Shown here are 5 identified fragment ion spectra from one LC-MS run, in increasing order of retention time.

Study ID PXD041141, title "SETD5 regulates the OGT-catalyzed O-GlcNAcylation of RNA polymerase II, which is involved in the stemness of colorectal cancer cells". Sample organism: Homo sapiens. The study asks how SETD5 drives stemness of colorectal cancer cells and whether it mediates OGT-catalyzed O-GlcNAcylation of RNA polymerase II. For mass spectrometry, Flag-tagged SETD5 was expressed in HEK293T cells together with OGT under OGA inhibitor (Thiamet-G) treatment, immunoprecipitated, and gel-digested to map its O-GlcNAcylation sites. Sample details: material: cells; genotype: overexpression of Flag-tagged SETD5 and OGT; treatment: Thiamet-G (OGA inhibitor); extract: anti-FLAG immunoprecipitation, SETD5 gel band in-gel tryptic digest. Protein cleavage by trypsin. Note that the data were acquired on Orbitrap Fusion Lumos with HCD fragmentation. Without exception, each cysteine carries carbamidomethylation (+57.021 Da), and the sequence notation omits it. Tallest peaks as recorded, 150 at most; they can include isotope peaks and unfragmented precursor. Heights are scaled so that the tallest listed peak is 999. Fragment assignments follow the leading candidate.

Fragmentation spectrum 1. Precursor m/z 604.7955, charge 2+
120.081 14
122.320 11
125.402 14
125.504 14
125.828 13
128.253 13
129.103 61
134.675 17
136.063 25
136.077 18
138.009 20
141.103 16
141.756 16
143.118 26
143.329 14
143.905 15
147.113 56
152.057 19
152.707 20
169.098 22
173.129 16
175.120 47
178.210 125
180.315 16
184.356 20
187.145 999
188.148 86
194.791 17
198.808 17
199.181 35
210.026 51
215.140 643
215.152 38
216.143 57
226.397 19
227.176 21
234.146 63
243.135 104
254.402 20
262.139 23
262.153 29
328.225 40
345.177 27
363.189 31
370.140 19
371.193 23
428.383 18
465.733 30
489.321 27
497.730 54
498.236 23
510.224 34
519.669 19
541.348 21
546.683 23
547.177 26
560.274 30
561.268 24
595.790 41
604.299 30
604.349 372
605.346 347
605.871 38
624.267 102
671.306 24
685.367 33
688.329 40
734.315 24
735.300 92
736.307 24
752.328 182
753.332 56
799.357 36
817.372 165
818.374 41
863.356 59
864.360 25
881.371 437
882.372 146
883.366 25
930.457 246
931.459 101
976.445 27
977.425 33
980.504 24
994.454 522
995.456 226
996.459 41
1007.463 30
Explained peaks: 147.11 is y1; 234.15 is y2; 363.19 is y3; 510.22 is y4; 624.27 is y5; 752.33 is y6; 881.37 is y7; 994.45 is y8; 497.73 is y8²⁺; 215.14 is b2; 328.23 is b3; 129.10 is y1-H2O; 345.18 is y3-H2O; 560.27 is y5-CH4SO; 688.33 is y6-CH4SO; 734.32 is y6-H2O; 735.30 is y6-NH3; 817.37 is y7-CH4SO; 863.36 is y7-H2O; 930.46 is y8-CH4SO; 976.45 is y8-H2O; 977.43 is y8-NH3; 465.73 is y8-CH4SO²⁺; 187.15 is a2; 595.79 is precursor-H2O²⁺; 199.18 is internal-LL-CO; 227.18 is internal-LL; 243.14 is internal-LE; 371.19 is internal-LEQ; 188.15 is a2 13C; 216.14 is b2 13C; 498.24 is y8²⁺ 13C; 736.31 is y6-NH3 13C; 753.33 is y6 13C; 818.37 is y7-CH4SO 13C; 864.36 is y7-H2O 13C; 882.37 is y7 13C; 931.46 is y8-CH4SO 13C; 995.46 is y8 13C; 996.46 is y8 13C2
Likeliest peptide: TLLEQNM[Oxidation]ESK
Conf.: 0.99
PTMs: oxidation on M7; Monoisotopic mass: 1207.5755 Da; Backbone bonds with an ion: 8 of 9; Protein: Girdin (CCDC88A, Q3V6T2); Location: 1340-1349; Measured neutral mass: 1207.576 Da

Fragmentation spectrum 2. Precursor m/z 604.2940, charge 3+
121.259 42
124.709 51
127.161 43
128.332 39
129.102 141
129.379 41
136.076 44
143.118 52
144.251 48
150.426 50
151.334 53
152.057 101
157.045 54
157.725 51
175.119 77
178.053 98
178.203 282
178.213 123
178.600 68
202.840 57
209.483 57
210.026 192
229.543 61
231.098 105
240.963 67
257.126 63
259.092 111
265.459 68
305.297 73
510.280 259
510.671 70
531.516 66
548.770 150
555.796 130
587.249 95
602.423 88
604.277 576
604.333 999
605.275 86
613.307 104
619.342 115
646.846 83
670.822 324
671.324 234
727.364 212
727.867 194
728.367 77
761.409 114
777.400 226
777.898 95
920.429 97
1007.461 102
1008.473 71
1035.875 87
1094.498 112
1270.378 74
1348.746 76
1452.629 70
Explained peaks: 175.12 is y1; 555.80 is y9²⁺; 613.31 is y10²⁺; 670.82 is y11²⁺; 727.36 is y12²⁺; 259.09 is b2; 231.10 is a2; 671.32 is y11²⁺ 13C; 727.87 is y12²⁺ 13C; 728.37 is y12²⁺ 13C2
Likeliest peptide: EEVIDDQENLAHSRR
Conf.: 0.90
PTMs: none; Monoisotopic mass: 1809.8606 Da; Backbone bonds with an ion: 6 of 14; Protein: Histone-lysine N-methyltransferase SETD5 (SETD5, Q9C0A6); Location: 494-508; Measured neutral mass: 1809.860 Da

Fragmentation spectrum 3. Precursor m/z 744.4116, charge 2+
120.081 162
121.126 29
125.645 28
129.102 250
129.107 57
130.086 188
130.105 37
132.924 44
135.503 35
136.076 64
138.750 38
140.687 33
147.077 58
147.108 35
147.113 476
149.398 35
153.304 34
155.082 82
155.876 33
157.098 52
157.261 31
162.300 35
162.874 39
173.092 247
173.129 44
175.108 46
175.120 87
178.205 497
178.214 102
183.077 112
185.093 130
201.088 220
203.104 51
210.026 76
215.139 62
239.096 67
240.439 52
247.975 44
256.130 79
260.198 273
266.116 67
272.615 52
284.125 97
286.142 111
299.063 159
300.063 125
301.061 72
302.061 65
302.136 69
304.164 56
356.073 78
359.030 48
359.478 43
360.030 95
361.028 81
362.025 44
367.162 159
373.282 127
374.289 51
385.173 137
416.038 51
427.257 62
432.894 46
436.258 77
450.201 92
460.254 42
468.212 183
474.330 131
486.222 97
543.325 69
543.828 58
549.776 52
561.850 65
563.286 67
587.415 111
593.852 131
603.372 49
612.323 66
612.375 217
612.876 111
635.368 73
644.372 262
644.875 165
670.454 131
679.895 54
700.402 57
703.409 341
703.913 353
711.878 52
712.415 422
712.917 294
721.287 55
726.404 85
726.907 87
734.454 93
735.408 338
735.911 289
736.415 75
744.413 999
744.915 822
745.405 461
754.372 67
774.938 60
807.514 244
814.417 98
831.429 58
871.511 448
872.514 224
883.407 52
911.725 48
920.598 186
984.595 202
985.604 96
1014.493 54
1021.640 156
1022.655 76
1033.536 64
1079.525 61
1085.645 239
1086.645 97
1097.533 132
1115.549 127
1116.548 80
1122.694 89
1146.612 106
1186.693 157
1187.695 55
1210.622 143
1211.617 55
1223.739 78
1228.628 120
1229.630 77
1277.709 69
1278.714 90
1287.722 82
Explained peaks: 147.11 is y1; 260.20 is y2; 373.28 is y3; 474.33 is y4; 587.42 is y5; 734.45 is y6; 871.51 is y7; 436.26 is y7²⁺; 984.60 is y8; 1085.65 is y9; 543.33 is y9²⁺; 1186.69 is y10; 593.85 is y10²⁺; 644.37 is y11²⁺; 679.90 is y12²⁺; 201.09 is b2; 302.14 is b3; 754.37 is b7; 1014.49 is b9; 1115.55 is b10; 1228.63 is b11; 129.10 is y1-H2O; 130.09 is y1-NH3; 670.45 is y6-CH4SO; 807.51 is y7-CH4SO; 427.26 is y7-H2O²⁺; 920.60 is y8-CH4SO; 1021.64 is y9-CH4SO; 1122.69 is y10-CH4SO; 561.85 is y10-CH4SO²⁺; 1223.74 is y11-CH4SO; 612.38 is y11-CH4SO²⁺; 635.37 is y11-H2O²⁺; 183.08 is b2-H2O; 284.13 is b3-H2O; 385.17 is b4-H2O; 486.22 is b5-H2O; 883.41 is b8-H2O; 1097.53 is b10-H2O; 1210.62 is b11-H2O; 1277.71 is b12-CH4SO; 173.09 is a2; 712.42 is precursor-CH4SO²⁺; 735.41 is precursor-H2O²⁺; 744.41 is precursor²⁺; 175.11 is internal-TT-CO; 185.09 is internal-TT-H2O; 203.10 is internal-TT; 215.14 is internal-TL; 130.11 is y1-H2O 13C; 543.83 is y9²⁺ 13C; 612.88 is y11-CH4SO²⁺ 13C; 644.88 is y11²⁺ 13C; 712.92 is precursor-CH4SO²⁺ 13C; 735.91 is precursor-H2O²⁺ 13C; 736.42 is precursor-H2O²⁺ 13C2; 744.92 is precursor²⁺ 13C; 872.51 is y7 13C; 985.60 is y8 13C; 1086.65 is y9 13C; 1116.55 is b10 13C; 1187.70 is y10 13C; 1211.62 is b11-H2O 13C; 1229.63 is b11 13C; 1278.71 is b12-CH4SO 13C
Likeliest peptide: EATTTLHM[Oxidation]LTLLK
Conf.: 0.99
PTMs: oxidation on M8; Monoisotopic mass: 1486.8065 Da; Backbone bonds with an ion: 12 of 12; Protein: RRP12-like protein (RRP12, Q5JTH9); Location: 300-312; Measured neutral mass: 1486.809 Da

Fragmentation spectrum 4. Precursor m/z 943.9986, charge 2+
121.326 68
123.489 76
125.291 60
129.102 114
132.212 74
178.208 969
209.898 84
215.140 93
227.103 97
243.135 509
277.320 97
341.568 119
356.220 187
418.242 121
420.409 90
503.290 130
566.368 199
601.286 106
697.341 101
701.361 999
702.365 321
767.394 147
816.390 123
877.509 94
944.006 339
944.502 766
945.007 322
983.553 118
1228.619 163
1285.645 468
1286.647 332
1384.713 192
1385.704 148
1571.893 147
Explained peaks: 418.24 is y3; 701.36 is y6; 816.39 is y7; 1228.62 is y11; 1285.65 is y12; 1384.71 is y13; 243.14 is b2; 356.22 is b3; 503.29 is b4; 129.10 is y1-H2O; 215.14 is a2; 944.01 is precursor²⁺; 702.37 is y6 13C; 1286.65 is y12 13C
Likeliest peptide: IELFVGGELIDPADDRK
Conf.: 0.99
PTMs: none; Monoisotopic mass: 1885.9785 Da; Backbone bonds with an ion: 8 of 16; Protein: Ubiquitin carboxyl-terminal hydrolase 9X (USP9X, Q93008); Location: 932-948; Measured neutral mass: 1885.983 Da

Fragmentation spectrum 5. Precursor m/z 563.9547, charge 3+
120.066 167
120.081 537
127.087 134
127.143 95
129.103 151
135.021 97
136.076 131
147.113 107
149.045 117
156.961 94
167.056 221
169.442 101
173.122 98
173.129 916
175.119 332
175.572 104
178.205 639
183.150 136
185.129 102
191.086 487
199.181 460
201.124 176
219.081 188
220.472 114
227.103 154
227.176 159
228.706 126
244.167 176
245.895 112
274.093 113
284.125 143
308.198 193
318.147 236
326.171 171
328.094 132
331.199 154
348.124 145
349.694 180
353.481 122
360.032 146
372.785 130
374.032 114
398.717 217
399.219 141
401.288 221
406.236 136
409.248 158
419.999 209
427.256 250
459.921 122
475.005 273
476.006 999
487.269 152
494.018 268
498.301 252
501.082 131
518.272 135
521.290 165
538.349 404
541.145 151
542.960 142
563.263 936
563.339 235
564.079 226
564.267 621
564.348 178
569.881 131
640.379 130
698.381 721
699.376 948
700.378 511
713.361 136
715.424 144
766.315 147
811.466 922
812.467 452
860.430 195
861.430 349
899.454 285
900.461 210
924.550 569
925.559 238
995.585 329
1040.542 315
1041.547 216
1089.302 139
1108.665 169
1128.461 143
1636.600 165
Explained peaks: 175.12 is y1; 401.29 is y3; 538.35 is y4; 698.38 is y5; 349.69 is y5²⁺; 811.47 is y6; 406.24 is y6²⁺; 924.55 is y7; 995.59 is y8; 498.30 is y8²⁺; 1108.67 is y9; 219.08 is b2; 348.12 is b3; 766.32 is b7; 284.13 is b3-CH4SO; 191.09 is a2; 812.47 is y6 13C; 925.56 is y7 13C
Likeliest peptide: M[Oxidation]AESM[Oxidation]LAILCHILR
Conf.: 0.99
PTMs: oxidation on M1 and oxidation on M5; Monoisotopic mass: 1688.8412 Da; Backbone bonds with an ion: 10 of 13; Protein: E3 ubiquitin-protein ligase HUWE1 (HUWE1, Q7Z6Z7); Location: 1269-1282; Measured neutral mass: 1688.842 Da